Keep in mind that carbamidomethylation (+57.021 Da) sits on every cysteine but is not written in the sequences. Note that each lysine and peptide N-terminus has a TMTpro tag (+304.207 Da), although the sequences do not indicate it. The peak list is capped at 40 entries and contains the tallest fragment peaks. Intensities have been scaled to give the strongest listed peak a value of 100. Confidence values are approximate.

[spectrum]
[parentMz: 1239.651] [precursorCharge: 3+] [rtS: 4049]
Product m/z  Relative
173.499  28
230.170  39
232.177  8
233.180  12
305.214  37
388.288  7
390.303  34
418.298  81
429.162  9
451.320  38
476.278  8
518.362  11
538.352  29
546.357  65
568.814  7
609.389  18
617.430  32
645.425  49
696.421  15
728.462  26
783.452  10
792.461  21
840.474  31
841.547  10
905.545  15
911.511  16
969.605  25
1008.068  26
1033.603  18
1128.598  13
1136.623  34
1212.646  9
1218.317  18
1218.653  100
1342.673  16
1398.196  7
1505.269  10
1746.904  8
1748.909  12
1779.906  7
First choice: LQVM[Oxidation]IQPSEDIVRPENGPEQPQAGSSASK (confidence 99%)
Modifications: oxidation on M4
Share of listed intensity explained: 71%
Bonds covered: 15 of 28
Protein: Sodium- and chloride-dependent GABA transporter 1 (Slc6a1, P23978)
Species: Rattus norvegicus
Observed mass: 3715.931 Da
Residues whose order the peaks leave open: P7-D10, I11-Q20, P21-Q22
Ions assigned:
305.214 → intact tag
390.303 → a(1)
418.298 → b(1)
429.162 → PSED internal
451.320 → y(1)
518.362 → a(2)
538.352 → y(2)
546.357 → b(2)
568.814 → y(9)++
609.389 → y(3)
617.430 → a(3)
645.425 → b(3)
696.421 → y(4)
728.462 → b(4)-CH4SO
783.452 → y(5)
792.461 → b(4)
840.474 → y(6)
841.547 → b(5)-CH4SO
905.545 → b(5)
911.511 → y(7)
969.605 → b(6)-CH4SO
1033.603 → b(6)
1128.598 → y(19)++
1136.623 → y(9)
1218.317 → prec-CH4SO+++
1342.673 → y(23)++
1398.196 → y(24)-NH3++

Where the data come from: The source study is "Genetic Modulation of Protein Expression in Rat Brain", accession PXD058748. Organism: Rattus norvegicus. Experimental condition: material: whole brain. The peptides result from digestion with trypsin. Fragmentation by HCD; spectra measured on Orbitrap Fusion.